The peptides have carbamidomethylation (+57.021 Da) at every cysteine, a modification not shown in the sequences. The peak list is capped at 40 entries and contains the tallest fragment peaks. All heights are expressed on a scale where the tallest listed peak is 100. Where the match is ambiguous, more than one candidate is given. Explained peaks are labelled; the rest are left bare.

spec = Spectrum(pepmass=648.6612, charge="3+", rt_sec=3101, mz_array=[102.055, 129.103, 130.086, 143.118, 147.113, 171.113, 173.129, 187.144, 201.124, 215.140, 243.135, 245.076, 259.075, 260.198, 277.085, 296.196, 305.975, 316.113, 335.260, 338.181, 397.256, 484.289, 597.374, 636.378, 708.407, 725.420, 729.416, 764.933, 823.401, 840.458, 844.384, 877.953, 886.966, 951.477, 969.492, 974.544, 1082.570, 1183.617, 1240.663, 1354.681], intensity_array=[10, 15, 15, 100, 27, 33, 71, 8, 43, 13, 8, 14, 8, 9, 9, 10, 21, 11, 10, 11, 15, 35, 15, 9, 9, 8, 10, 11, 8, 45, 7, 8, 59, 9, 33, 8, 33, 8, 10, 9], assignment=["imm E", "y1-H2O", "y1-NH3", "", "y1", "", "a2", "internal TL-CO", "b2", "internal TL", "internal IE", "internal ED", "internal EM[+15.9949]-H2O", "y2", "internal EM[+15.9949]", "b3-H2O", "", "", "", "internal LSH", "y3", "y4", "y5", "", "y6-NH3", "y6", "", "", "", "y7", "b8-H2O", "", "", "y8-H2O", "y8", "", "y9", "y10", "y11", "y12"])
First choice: ISIEM[+15.9949]NGTLEDQLSHLK, near certain
Formula: C82H138N22O30S
Precursor mass error: -2.7 ppm
Matched intensity: 64%
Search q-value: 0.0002
Source protein: Alpha-actinin-4 (ACTN4, O43707)
Location: 675-691
Protein's organism: Homo sapiens
Precursor neutral mass: 1942.962 Da
Order not fixed by the main ion series: I1-S2, I3-M5

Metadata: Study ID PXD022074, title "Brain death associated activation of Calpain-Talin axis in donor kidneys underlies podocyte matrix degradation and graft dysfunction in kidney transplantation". Origin (species): Homo sapiens. Recorded for this sample: run type: fraction series; material: kidney cortex biopsy, pooled; fraction: gel slice 08. The peptides result from digestion with trypsin. Tandem mass spectra were obtained on Q Exactive HF.